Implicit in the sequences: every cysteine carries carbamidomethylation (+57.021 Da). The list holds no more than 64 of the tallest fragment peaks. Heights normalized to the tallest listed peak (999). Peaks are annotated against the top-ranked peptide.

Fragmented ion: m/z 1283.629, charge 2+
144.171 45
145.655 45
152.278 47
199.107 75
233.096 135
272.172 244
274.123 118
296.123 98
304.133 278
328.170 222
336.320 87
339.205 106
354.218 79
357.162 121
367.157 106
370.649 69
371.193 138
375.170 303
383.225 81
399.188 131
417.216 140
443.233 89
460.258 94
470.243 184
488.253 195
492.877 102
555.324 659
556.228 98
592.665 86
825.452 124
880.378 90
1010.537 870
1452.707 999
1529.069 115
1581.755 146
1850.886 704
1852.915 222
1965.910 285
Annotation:
m/z 272.172: y2 +PR
m/z 555.324: y5 +PSV
m/z 825.452: y8 +GNV
m/z 1010.537: y10 +GQ
m/z 1452.707: y14
m/z 1581.755: y15 +E
m/z 1850.886: y18 +PTA
m/z 1965.910: y19 +D
m/z 417.216: b4
m/z 488.253: b5 +A
m/z 328.170: b3-H2O
m/z 470.243: b5-H2O
m/z 460.258: a5
m/z 199.107: int PT
m/z 233.096: int TM
m/z 274.123: int MAA
m/z 304.133: int TMA
m/z 371.193: int AAID
m/z 375.170: int TMAA
m/z 399.188: int PTAE
Possible identities:
- ITMAAIDPTAEPETDGQGNVPSVPR, probability 90%
Protein match: peptidylprolyl isomerase (MMYC01_204317, A0A175W8W5); Organism: Madurella mycetomatis; Neutral mass: 2565.243 Da; Order not fixed by the main ion series: I1-A4, P8-A10, P12-D15, G16-Q17, G18-V20, P21-V23, P24-R25

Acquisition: The specimen is from Madurella mycetomatis. Recorded for this sample: strain: MM55; material: mycelia; treatment: iron limitation; time: 7 days; medium: iron-deplete yeast nitrogen base with glucose and glutamine, pH 6.5; extract: SDS lysate, FASP tryptic digest. Proteins were cut into peptides with trypsin. MS2 spectra: HCD, acquired on Q Exactive.